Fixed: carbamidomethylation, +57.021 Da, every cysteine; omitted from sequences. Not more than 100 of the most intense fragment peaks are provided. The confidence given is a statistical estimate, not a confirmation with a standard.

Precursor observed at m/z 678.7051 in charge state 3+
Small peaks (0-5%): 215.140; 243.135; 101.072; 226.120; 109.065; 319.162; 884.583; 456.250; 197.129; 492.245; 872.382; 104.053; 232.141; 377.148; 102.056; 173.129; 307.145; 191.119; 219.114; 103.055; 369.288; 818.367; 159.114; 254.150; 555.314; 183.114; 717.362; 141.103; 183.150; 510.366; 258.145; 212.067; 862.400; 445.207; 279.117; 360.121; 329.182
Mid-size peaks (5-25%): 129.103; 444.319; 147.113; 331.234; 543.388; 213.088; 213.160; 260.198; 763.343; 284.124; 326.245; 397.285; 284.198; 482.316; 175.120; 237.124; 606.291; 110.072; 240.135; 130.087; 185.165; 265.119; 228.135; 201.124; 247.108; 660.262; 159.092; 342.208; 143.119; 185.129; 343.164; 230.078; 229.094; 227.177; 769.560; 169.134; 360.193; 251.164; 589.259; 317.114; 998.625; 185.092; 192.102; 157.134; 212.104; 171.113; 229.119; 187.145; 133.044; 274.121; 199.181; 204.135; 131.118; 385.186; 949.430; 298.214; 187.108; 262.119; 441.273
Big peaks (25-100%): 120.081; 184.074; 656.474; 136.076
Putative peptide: YTINNPDAFNDILVLALK (0.99)
Mods: none
Formula: C94H148N22O28
Matched intensity: 49%
Bond coverage: 13 of 17
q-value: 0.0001
From protein: Ribosome assembly protein Noc2 (NCU02066, Q7SEZ7)
Protein's organism: Neurospora crassa
Measured neutral mass: 2033.093 Da
Residues whose order the peaks leave open: Y1-T2, I3-N4, P6-D7, A8-F9
Fragment matches: 147.113 -> y1; 260.198 -> y2; 331.234 -> y3; 444.319 -> y4; 543.388 -> y5; 656.474 -> y6; 769.560 -> y7; 884.583 -> y8; 998.625 -> y9; 265.119 -> b2; 492.245 -> b4; 606.291 -> b5; 818.367 -> b7; 129.103 -> y1-H2O; 130.087 -> y1-NH3; 247.108 -> b2-H2O; 360.193 -> b3-H2O; 589.259 -> b5-NH3; 872.382 -> b8-NH3; 237.124 -> a2; 284.124 -> internal PDA; 284.198 -> internal VLA; 298.214 -> internal LAL; 326.245 -> internal ILV; 329.182 -> internal TIN; 343.164 -> internal NDI; 377.148 -> internal FND; 397.285 -> internal LVLA; 441.273 -> internal DILV; 660.262 -> internal PDAFND; 120.081 -> imm(F); 136.076 -> imm(Y)

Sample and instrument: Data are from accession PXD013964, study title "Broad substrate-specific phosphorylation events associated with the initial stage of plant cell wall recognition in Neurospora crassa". The sample was sourced from Neurospora crassa. Recorded for this sample: strain: FGSC 2489; genotype: wild type; medium: Vogel's salts, pre-grown on 2% sucrose; treatment: D-xylose; dose: 2 mM; time: 2 minute. Proteolysis was carried out with trypsin. Acquisition was done on Q Exactive.